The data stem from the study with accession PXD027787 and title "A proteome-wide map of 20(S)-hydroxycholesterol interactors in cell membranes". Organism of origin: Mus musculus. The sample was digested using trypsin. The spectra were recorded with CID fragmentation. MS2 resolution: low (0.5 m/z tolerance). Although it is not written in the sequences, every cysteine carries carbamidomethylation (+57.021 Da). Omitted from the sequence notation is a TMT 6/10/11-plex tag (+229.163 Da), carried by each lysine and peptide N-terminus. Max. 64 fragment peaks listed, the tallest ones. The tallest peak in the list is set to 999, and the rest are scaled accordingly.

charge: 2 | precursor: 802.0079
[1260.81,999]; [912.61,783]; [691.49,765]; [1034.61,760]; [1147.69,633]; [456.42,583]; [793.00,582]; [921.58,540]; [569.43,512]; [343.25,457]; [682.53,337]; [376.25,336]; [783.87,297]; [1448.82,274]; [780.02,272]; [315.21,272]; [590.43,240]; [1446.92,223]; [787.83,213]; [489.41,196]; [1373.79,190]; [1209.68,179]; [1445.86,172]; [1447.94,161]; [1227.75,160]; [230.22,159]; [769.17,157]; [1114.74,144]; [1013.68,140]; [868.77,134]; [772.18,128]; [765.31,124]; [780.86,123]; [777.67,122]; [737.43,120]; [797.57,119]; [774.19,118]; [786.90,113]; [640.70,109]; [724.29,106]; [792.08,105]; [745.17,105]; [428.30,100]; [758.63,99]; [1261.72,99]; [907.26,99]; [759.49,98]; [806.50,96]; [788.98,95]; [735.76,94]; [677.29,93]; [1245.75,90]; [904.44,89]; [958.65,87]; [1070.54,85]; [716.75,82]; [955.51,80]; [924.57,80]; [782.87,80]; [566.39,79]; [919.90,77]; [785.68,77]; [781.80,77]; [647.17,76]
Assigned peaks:
ion	m/z
a1	315.21
b1	343.25
y1	376.25
a2	428.30
b2	456.42
y2	489.41
b3	569.43
y3	590.43
b4	682.53
y4	691.49
prec-H2O++	793.00
b5	797.57
y5	806.50
b6	912.61
y6	921.58
b7	1013.68
y7	1034.61
b8	1114.74
y8	1147.69
b9-H2O	1209.68
b9	1227.75
y9	1260.81
y9 isotope	1261.72
Proposed peptides: {"IIILDDTTLK": "very strong"}
Modified residues: only the fixed ones
Chemical formula: C68[13C]8H133N13[15N]2O21
Share of listed intensity explained: 64%
Bonds covered: 9 of 9
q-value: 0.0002